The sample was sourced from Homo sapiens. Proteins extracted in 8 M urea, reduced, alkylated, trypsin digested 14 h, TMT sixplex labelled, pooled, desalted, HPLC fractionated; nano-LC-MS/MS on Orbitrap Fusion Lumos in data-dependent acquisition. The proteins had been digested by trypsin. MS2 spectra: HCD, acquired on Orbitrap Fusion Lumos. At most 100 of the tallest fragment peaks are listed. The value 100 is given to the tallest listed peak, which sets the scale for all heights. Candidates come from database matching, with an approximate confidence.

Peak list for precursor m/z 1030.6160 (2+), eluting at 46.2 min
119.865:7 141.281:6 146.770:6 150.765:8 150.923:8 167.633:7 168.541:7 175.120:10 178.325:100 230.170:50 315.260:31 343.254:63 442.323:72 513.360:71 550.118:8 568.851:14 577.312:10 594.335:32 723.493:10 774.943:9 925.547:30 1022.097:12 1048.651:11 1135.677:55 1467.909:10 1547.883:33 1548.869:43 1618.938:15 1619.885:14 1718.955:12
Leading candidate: [TMT6plex]-IVAPISDSPK[TMT6plex]PPPQR (confident, 99%)
Modifications: a TMT 6/10/11-plex tag on the N-terminus and a TMT 6/10/11-plex tag on K10
Formula: C88[13C]8H160N22[15N]2O25
Calculated monoisotopic mass: 2059.2196 Da
Mass error: -1.0 ppm
Intensity explained: 66%
Backbone bonds with an ion: 8 of 14
Protein: 6-phosphogluconolactonase (PGLS, O95336)
Residues: 171-185
Organism: Homo sapiens
Order not fixed by the main ion series: P4-I5, S6-D7, P9-K10, P11-Q14
Ions assigned: 175.120 y1, 230.170 whole tag, 315.260 a1, 343.254 b1, 442.323 b2, 513.360 b3, 577.312 y5-17, 594.335 y5, 723.493 b5, 925.547 b7, 1022.097 parent-17(2+), 1048.651 y7, 1135.677 y8, 1547.883 y12, 1618.938 y13